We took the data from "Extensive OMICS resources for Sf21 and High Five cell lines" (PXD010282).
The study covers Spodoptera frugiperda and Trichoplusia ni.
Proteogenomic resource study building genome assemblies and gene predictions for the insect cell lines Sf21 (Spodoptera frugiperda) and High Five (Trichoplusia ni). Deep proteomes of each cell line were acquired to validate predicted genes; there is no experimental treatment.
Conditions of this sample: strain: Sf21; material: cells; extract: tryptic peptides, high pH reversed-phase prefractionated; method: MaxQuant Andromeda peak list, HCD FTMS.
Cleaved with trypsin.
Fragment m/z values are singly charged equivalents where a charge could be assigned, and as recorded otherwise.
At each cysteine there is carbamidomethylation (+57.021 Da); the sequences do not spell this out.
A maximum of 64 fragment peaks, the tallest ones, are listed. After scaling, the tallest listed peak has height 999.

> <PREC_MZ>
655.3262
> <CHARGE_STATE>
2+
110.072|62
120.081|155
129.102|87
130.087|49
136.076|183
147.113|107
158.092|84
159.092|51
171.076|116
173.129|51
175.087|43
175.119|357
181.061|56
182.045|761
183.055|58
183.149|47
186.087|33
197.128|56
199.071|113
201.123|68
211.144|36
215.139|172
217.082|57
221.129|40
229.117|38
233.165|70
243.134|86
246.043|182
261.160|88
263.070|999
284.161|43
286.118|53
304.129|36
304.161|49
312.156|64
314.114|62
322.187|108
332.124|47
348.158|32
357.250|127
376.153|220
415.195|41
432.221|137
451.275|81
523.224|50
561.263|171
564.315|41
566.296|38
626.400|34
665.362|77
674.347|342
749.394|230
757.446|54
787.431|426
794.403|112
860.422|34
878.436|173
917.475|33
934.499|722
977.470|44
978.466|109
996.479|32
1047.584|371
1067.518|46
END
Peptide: DM(+15.99)IFLLEQER [0.99]
PTMs: oxidation on M2
Monoisotopic mass: 1308.6384 Da
Error: -0.4 ppm
Share of listed intensity explained: 61%
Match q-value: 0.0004
Precursor neutral mass: 1308.638 Da
Order not fixed by the main ion series: D1-M2
Fragment annotation: b2 = 263.070; y7 = 934.499; y6 = 787.431; y8 = 1047.584; y1 = 175.119; y5 = 674.347; b6 = 749.394; b3 = 376.153; b7 = 878.436; int. LE-CO = 215.139; y4 = 561.263; immonium F = 120.081; y3 = 432.221; b2-CH4SO = 199.071; int. IF = 261.160; int. LE = 243.134; y1-NH3 = 158.092; int. IF-CO = 233.165; b3-CH4SO = 312.156; b4 = 523.224; y2 = 304.161; y3-NH3 = 415.195; b7-H2O = 860.422; y7-NH3 = 917.475; a3 = 348.158